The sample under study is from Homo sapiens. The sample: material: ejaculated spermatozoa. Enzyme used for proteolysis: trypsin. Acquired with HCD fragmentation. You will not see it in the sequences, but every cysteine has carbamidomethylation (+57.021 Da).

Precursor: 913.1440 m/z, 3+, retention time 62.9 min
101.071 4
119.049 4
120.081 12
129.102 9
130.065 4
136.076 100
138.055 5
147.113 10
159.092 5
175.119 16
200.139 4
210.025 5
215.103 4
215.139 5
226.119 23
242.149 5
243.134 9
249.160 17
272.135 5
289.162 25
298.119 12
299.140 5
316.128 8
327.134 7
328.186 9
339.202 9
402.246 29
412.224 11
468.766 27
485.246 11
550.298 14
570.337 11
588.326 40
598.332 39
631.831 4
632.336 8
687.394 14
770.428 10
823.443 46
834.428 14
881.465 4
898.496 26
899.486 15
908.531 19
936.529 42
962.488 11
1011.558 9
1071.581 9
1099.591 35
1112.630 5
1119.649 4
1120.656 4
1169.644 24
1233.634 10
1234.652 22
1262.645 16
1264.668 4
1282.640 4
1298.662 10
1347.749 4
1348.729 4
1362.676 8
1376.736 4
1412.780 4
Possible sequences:
1. RAEQLPQIYYIEGTLQM(ox)VWINR	very strong, 99%
Taxon: Homo sapiens
Neutral mass: 2736.410 Da
Stretches of unproven order: R1-Q4, P6-Q7, G13-L15
Peak annotations: 175.119 -> y1 | 289.162 -> y2 | 402.246 -> y3 | 588.326 -> y4 | 687.394 -> y5 | 834.428 -> y6 | 962.488 -> y7 | 1233.634 -> y10 | 1362.676 -> y11 | 485.246 -> b4 | 598.332 -> b5 | 823.443 -> b7 | 412.224 -> b7 2+ | 936.529 -> b8 | 468.766 -> b8 2+ | 1099.591 -> b9 | 550.298 -> b9 2+ | 1262.645 -> b10 | 631.831 -> b10 2+ | 272.135 -> y2-NH3 | 770.428 -> y6-CH4SO | 1169.644 -> y10-CH4SO | 1282.640 -> y21-NH3 2+ | 570.337 -> a5 | 908.531 -> a8 | 1234.652 -> a10 | 215.139 -> TL internal | 226.119 -> PQ internal | 242.149 -> QL internal | 243.134 -> IE internal | 299.140 -> YY-CO internal | 327.134 -> YY internal | 339.202 -> QLP internal | 101.071 -> Q immonium | 136.076 -> Y immonium | 159.092 -> W immonium